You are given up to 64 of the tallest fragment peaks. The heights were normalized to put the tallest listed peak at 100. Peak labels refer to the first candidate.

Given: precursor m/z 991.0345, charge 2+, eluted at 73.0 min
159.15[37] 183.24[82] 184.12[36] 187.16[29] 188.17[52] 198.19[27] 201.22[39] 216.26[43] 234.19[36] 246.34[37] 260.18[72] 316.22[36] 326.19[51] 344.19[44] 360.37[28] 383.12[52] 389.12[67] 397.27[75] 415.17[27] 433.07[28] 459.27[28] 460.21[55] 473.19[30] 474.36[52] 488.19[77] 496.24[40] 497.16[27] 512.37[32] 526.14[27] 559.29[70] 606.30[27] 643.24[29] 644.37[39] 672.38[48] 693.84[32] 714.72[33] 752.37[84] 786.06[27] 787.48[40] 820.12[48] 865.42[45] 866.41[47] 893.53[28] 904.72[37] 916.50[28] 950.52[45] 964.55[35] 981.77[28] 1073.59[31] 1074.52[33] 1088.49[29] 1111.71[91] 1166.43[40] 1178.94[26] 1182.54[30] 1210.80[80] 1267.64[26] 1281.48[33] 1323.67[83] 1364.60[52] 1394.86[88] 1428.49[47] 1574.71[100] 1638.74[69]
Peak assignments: 1111.71 (y9+); 1394.86 (y12+); 752.37 (y6+); 1323.67 (y11+); 1210.80 (y10+); 488.19 (b4+); 260.18 (b2+); 474.36 (y4+); 865.42 (y7+); 246.34 (y2+); 964.55 (y8+); 981.77 (parent-H2O++); 606.30 (y10++)
Putative IDs:
1. VC[Carbamidomethyl]LDVAIVFVIYDEVVK (0.99)
Modifications: carbamidomethylation on C2
Calculated monoisotopic mass: 1980.0642 Da
Intensity explained: 28%
Bond coverage: 11 of 16
Protein: Tricarboxylate transport protein, mitochondrial (SLC25A1, P53007)
Residues: 286-302
Taxon: Homo sapiens
Observed mass: 1980.054 Da
Residues whose order the peaks leave open: V1-C2, L3-D4, Y12-D13, E14-V15, V16-K17

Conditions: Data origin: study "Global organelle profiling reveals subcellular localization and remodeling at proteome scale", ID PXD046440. The study's record names Homo sapiens and Human coronavirus OC43. Conditions of this sample: strain: HEK293; material: cells. The peptides come from proteins digested with trypsin. Fragmentation: HCD; instrument: Orbitrap Fusion Lumos. MS2 resolution: low (0.5 m/z tolerance).